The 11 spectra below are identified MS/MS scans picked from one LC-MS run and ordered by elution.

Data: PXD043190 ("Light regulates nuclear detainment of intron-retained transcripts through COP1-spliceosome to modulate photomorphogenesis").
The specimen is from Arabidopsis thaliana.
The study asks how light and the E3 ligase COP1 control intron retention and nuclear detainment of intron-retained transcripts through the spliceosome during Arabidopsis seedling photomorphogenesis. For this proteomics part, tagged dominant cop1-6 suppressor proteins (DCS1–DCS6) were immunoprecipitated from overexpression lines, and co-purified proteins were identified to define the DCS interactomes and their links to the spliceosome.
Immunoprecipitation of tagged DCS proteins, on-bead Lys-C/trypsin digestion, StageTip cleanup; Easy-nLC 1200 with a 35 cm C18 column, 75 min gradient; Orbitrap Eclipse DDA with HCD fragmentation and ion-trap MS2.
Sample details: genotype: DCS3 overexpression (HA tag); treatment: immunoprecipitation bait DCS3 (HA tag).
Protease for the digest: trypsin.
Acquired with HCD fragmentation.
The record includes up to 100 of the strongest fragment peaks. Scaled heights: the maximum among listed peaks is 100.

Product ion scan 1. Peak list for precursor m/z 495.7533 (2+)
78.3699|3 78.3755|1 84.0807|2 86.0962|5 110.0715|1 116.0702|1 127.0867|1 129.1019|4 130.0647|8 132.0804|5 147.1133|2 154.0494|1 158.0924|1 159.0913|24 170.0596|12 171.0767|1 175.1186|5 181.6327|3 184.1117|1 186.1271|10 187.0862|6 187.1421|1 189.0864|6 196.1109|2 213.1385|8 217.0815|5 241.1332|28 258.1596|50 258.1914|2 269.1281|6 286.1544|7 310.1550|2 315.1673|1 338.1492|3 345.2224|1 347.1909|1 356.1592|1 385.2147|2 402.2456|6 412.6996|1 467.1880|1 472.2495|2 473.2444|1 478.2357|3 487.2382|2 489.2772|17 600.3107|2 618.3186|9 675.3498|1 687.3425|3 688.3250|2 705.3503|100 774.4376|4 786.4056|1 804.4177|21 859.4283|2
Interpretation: WVSESGGLR
Confidence in the match: almost certain, 99%
Explained peaks: y7+ 705.3503, a2+ 258.1596, imm W 159.0913, y8+ 804.4177, y5+ 489.2772, y6+ 618.3186, b2+ 286.1544, internal SE-CO 189.0864, y4+ 402.2456, imm L/I 86.0962, y1+ 175.1186, internal SE 217.0815, y7-H2O+ 687.3425, y6-H2O+ 600.3107, y7-NH3+ 688.3250, precursor-NH3++ 487.2382, y5-NH3+ 472.2495, y4-NH3+ 385.2147, y1-NH3+ 158.0924, internal SGGL 315.1673, y3+ 345.2224, y8-H2O+ 786.4056

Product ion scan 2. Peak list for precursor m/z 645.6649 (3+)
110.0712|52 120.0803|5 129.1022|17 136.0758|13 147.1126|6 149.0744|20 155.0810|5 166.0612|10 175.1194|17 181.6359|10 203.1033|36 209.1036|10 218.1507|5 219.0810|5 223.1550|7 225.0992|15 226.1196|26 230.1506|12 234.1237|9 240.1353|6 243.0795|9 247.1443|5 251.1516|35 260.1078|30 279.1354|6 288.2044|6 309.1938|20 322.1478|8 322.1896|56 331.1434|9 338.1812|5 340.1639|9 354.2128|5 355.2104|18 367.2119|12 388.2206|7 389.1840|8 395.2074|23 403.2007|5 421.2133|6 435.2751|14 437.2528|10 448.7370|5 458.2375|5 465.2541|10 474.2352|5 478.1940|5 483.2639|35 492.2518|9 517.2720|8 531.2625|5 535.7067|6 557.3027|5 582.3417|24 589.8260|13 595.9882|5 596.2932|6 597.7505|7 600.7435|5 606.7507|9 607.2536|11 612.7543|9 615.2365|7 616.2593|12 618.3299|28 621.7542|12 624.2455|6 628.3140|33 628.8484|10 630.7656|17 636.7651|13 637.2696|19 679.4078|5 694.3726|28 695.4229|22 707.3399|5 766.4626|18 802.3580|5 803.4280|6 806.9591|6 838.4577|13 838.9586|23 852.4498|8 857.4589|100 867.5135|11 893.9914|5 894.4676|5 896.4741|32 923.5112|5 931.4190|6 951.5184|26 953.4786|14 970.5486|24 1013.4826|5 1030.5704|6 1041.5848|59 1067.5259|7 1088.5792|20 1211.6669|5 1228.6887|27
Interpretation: MQAM(+15.99)TKPTYTAIVQHAK
Confidence in the match: almost certain, 99%
Explained peaks: imm H 110.0712, y4+ 483.2639, b2+ 260.1078, y11+ 1228.6887, y5+ 582.3417, y15++ isotope 838.9586, y6+ 695.4229, y3+ 355.2104, y7+ 766.4626, y1-H2O+ 129.1022, y15++ 838.4577, imm Y 136.0758, y8+ 867.5135, b3+ 331.1434, b2-NH3+ 243.0795, y1+ 147.1126, y9+ 1030.5704, y10-H2O++ 557.3027, y2+ 218.1507, y3-NH3+ 338.1812

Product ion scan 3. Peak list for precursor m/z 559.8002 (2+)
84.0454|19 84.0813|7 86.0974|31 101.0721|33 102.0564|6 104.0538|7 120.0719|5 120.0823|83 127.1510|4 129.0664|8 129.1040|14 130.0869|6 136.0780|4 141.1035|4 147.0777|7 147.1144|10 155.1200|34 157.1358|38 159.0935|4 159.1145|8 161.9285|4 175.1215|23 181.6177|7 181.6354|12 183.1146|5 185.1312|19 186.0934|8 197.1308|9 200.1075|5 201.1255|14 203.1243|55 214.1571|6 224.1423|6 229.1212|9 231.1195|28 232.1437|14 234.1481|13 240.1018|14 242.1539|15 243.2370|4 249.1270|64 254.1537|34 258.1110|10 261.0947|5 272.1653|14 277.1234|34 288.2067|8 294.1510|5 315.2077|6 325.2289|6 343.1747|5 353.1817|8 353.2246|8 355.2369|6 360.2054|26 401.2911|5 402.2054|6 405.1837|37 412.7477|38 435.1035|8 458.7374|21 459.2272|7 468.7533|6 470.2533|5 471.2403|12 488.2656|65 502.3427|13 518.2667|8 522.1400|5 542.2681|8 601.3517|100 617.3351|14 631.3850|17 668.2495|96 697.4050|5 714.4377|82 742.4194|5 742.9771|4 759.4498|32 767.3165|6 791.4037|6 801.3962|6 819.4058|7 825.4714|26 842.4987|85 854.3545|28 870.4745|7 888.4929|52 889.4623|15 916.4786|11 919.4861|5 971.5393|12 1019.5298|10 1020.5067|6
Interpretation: FEQLLQQGR
Confidence in the match: almost certain, 99%
Explained peaks: y5+ 601.3517, y7+ 842.4987, imm F 120.0823, y6+ 714.4377, y4+ 488.2656, a2+ 249.1270, b3+ 405.1837, b2+ 277.1234, imm Q 101.0721, imm L/I 86.0974, y7-NH3+ 825.4714, y3+ 360.2054, y1+ 175.1215, imm E-H2O 84.0454, internal QL 242.1539, y2+ 232.1437, internal EQ-H2O 240.1018, y4-NH3+ 471.2403, y8+ 971.5393, internal EQ 258.1110, b4+ 518.2667, internal QL-CO 214.1571, internal QLL 355.2369, imm E 102.0564, y6-NH3+ 697.4050, y4-H2O+ 470.2533, y3-NH3+ 343.1747

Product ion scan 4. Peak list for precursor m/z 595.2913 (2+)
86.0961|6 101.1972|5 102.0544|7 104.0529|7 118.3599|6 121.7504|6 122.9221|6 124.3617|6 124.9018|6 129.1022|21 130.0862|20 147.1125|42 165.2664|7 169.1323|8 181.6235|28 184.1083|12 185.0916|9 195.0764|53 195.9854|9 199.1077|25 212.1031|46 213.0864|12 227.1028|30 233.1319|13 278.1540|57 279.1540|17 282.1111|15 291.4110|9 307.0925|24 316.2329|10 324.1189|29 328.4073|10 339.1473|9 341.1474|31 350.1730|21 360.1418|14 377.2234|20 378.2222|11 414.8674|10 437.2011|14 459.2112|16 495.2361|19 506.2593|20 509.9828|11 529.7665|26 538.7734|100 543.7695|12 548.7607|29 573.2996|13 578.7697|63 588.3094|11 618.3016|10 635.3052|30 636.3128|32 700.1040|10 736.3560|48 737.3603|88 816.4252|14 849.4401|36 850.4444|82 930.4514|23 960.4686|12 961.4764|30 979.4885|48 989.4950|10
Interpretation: NPELTEEVMK
Confidence in the match: almost certain, 99%
Explained peaks: y2+ 278.1540, b2-NH3+ 195.0764, y6+ 736.3560, b2+ 212.1031, y1+ 147.1125, y7+ 849.4401, b3+ 341.1474, y5+ 635.3052, b3-NH3+ 324.1189, y9-NH3++ 529.7665, y1-H2O+ 129.1022, y1-NH3+ 130.0862, y3+ 377.2234, y4+ 506.2593, internal TEEV 459.2112, b4-NH3+ 437.2011, internal TEE 360.1418, a2+ 184.1083, y8-H2O+ 960.4686, imm E 102.0544, imm M 104.0529, imm L/I 86.0961

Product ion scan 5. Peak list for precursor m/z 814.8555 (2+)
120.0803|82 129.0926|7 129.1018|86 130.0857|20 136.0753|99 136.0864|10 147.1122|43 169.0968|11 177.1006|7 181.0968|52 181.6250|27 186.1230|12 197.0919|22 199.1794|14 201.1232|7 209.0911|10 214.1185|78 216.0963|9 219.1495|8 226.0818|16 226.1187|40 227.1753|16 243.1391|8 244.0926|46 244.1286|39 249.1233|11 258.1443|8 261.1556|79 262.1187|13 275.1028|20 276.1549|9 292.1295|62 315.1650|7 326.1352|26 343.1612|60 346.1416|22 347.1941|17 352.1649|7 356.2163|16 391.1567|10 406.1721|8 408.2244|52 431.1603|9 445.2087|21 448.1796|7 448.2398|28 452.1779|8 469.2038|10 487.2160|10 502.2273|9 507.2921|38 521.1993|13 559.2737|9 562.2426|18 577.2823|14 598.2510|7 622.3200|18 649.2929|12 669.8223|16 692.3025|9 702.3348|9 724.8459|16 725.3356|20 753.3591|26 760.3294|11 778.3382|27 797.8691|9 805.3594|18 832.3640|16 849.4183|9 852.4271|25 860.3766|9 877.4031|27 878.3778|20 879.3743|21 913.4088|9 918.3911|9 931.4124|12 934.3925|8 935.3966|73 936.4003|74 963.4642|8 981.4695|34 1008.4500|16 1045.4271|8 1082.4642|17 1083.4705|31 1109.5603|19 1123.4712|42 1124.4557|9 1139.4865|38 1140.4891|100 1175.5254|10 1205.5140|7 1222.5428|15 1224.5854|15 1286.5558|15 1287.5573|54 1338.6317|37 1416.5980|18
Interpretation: VNEFGFGGEDETAEK
Confidence in the match: almost certain, 99%
Explained peaks: y1-H2O+ 129.1018, imm F 120.0803, b2+ 214.1185, y9+ isotope 936.4003, y9+ 935.3966, b3+ 343.1612, internal GGE 244.0926, y1+ 147.1122, y11+ 1139.4865, y4+ 448.2398, b3-NH3+ 326.1352, b2-NH3+ 197.0919, y8+ isotope 879.3743, y1-NH3+ 130.0857, y8+ 878.3778, y10+ 1082.4642, y3+ 347.1941, internal GGE-H2O 226.0818, y12+ 1286.5558, y5+ 577.2823, internal GFG 262.1187, a2+ 186.1230, y2+ 276.1549, y6+ 692.3025, y5-H2O+ 559.2737, y2-H2O+ 258.1443, internal NEFG 448.1796, a3+ 315.1650, internal FGF 352.1649

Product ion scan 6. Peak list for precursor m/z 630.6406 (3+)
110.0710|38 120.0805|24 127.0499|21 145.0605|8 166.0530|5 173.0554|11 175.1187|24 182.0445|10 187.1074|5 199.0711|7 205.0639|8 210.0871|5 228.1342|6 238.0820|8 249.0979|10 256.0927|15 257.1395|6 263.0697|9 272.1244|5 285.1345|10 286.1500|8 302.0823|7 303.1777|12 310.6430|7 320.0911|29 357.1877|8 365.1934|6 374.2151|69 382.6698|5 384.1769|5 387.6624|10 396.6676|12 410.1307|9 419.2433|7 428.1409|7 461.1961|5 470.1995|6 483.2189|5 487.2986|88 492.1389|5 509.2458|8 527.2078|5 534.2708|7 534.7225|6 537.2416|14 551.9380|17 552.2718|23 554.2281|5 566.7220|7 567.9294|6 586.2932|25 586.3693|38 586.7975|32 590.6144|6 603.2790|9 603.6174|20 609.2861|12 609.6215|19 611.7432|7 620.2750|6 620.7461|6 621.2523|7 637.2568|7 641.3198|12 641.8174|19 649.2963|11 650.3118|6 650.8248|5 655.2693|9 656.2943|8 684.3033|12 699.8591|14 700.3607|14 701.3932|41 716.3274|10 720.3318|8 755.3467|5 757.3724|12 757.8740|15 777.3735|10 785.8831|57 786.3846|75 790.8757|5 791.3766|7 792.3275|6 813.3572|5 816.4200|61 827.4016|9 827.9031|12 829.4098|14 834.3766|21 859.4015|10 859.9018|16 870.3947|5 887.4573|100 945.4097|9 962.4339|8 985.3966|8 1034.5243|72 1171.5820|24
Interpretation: DDM(+15.99)KPIIVQNADDIMR
Confidence in the match: highly likely, 90%
Explained peaks: y1+ 175.1187, y7+ 834.3766, b7+ 829.4098, y5+ 649.2963, b6+ 716.3274, y8-NH3+ 945.4097, y6+ 720.3318, y8+ 962.4339, y3+ 419.2433, y4+ 534.2708

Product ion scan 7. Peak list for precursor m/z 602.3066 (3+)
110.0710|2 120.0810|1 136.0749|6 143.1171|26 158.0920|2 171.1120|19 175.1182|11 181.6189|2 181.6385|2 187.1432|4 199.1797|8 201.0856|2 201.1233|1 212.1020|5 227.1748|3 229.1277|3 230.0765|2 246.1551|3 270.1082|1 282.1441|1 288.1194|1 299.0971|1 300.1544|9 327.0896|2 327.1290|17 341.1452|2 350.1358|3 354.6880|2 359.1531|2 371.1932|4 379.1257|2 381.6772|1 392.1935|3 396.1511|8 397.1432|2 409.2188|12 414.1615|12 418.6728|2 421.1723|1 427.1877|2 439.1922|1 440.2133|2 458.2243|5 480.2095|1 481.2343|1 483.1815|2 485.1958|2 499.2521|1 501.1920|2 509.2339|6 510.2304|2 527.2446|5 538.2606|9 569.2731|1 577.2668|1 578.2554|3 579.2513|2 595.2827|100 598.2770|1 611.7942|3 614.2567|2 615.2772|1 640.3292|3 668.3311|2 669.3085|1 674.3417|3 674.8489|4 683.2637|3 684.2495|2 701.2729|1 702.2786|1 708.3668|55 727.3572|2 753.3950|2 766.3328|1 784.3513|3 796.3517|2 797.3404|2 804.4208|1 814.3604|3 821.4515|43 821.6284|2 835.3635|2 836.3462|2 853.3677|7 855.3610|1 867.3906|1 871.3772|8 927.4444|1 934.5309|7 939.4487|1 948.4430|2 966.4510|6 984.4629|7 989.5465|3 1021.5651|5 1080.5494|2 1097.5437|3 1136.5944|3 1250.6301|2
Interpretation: AVEASPNDSIILGEYAR
Confidence in the match: almost certain, 99%
Explained peaks: y5+ 595.2827, y6+ 708.3668, y7+ 821.4515, a2+ 143.1171, b2+ 171.1120, internal PND 327.1290, y3+ 409.2188, internal SPND 414.1615, y1+ 175.1182, b3+ 300.1544, y4+ 538.2606, internal II-CO 199.1797, b9+ 871.3772, b10+ 984.4629, b9-H2O+ 853.3677, y8+ 934.5309, imm Y 136.0749, b10-H2O+ 966.4510, b5+ 458.2243, internal PN 212.1020, internal PNDSI 527.2446, y9+ 1021.5651, b4+ 371.1932, y12++ isotope 674.8489, internal II 227.1748, y2+ 246.1551, y3-NH3+ 392.1935, internal GEY 350.1358, y5-NH3+ 578.2554, internal PNDSII 640.3292, y2-NH3+ 229.1277, y10+ 1136.5944, b8+ 784.3513, b11+ 1097.5437, y12++ 674.3417, internal EA 201.0856, y1-NH3+ 158.0920, b5-H2O+ 440.2133, y11+ 1250.6301, internal ND 230.0765, y6++ 354.6880, y7-NH3+ 804.4208, y5-H2O+ 577.2668, internal EAS-H2O 270.1082, internal SI 201.1233, b8-H2O+ 766.3328, internal EAS 288.1194, internal GEYA 421.1723, b3-H2O+ 282.1441

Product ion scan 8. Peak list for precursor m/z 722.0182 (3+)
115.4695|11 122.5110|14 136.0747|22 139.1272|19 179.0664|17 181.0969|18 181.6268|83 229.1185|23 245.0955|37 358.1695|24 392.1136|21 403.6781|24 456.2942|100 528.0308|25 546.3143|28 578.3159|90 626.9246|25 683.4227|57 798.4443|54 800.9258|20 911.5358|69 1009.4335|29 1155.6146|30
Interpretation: IDEM(+15.99)YQVNPM(+15.99)LDNLPAIR
Confidence in the match: highly likely, 90%
Explained peaks: y4+ 456.2942, y10++ 578.3159, y8+ 911.5358, y6+ 683.4227, y7+ 798.4443, internal PM(+15.99) 245.0955, y10+ 1155.6146, b8+ 1009.4335, y10-CH4SO++ 546.3143, b2+ 229.1185, imm Y 136.0747, internal DEM(+15.99) 392.1136

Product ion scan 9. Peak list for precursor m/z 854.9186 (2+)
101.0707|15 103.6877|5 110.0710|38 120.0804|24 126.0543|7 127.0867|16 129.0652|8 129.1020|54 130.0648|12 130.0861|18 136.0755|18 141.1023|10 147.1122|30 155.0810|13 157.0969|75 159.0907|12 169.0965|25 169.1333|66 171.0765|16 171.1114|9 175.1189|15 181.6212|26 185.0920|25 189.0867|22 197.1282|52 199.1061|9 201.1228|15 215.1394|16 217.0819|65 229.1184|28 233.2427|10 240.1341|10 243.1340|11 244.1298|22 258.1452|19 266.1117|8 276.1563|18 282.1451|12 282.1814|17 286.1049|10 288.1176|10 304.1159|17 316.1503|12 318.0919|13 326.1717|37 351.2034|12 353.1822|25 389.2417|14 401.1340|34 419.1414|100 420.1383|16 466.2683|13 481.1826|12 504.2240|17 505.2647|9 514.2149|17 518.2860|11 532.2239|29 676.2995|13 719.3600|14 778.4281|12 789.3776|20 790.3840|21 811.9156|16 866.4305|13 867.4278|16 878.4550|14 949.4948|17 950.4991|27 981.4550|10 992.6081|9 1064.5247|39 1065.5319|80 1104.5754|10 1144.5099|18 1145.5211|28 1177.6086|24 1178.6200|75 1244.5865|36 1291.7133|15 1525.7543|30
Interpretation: TDSDIIDATMKELEK
Confidence in the match: almost certain, 99%
Explained peaks: b4+ 419.1414, b2+ 217.0819, y1-H2O+ 129.1020, y9+ 1064.5247, b4-H2O+ 401.1340, y1+ 147.1122, b5+ 532.2239, y10+ 1177.6086, a2+ 189.0867, y2-H2O+ 258.1452, y1-NH3+ 130.0861, y2+ 276.1563, y8+ 949.4948, b3+ 304.1159, b5-H2O+ 514.2149, y7+ 878.4550, y3+ 389.2417, internal DSD 318.0919, internal SDI 316.1503, y4+ 518.2860, internal DAT 288.1176, b3-H2O+ 286.1049

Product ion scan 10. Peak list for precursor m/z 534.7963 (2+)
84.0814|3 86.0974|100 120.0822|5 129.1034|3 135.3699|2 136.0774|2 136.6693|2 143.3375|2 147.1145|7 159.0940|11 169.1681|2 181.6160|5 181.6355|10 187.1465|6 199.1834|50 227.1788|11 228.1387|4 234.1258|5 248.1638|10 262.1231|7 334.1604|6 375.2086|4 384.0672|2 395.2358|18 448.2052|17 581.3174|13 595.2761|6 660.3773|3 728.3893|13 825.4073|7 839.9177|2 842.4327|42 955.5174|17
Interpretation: ILNFWFTK
Confidence in the match: almost certain, 99%
Explained peaks: imm L/I 86.0974, a2+ 199.1834, y6+ 842.4327, y3+ 395.2358, y7+ 955.5174, internal NFW 448.2052, y4+ 581.3174, y5+ 728.3893, b2+ 227.1788, imm W 159.0940, y2+ 248.1638, internal NF 262.1231, y6-NH3+ 825.4073, y1+ 147.1145, internal FW 334.1604, internal NFWF 595.2761, imm F 120.0822, internal NF-CO 234.1258, internal LN 228.1387, internal LNF 375.2086, y1-H2O+ 129.1034, imm K-NH3 84.0814

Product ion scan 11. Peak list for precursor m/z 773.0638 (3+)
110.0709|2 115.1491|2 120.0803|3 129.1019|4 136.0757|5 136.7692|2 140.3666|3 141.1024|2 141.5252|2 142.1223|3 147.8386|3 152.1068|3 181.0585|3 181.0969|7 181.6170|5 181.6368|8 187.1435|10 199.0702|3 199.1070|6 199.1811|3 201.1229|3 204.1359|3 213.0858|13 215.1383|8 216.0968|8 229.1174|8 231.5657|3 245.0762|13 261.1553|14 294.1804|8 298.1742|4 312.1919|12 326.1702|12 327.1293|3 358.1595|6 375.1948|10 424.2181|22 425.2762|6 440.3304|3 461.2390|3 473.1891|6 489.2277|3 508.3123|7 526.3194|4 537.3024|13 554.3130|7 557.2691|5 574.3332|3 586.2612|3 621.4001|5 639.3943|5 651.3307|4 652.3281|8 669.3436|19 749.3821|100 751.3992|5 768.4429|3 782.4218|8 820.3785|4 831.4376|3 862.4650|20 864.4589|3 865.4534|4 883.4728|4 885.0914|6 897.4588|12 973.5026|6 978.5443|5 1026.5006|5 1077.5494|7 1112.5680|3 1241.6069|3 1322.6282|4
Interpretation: LTPTLLEDIDESQLPDIYGGK
Confidence in the match: almost certain, 98%
Explained peaks: y7+ 749.3821, y4+ 424.2181, y8+ 862.4650, internal PTLLED 669.3436, y3+ 261.1553, internal PD 213.0858, internal ED 245.0762, y5+ 537.3024, internal LPD 326.1702, b3+ 312.1919, a2+ 187.1435, y7++ 375.1948, b2+ 215.1383, b3-H2O+ 294.1804, internal DI 229.1174, y6+ 652.3281, internal SQ 216.0968, y10+ 1077.5494, b5-H2O+ 508.3123, internal TP-H2O 181.0969, internal PTLLE 554.3130, internal TP 199.1070, internal LED 358.1595, internal PTLL 425.2762, y9-NH3+ 973.5026, internal EDID 473.1891, b6-H2O+ 621.4001, b9-H2O+ 978.5443, imm Y 136.0757, y1-H2O+ 129.1019, b8+ 883.4728, b5+ 526.3194, internal DI-CO 201.1229, y2+ 204.1359, b7+ 768.4429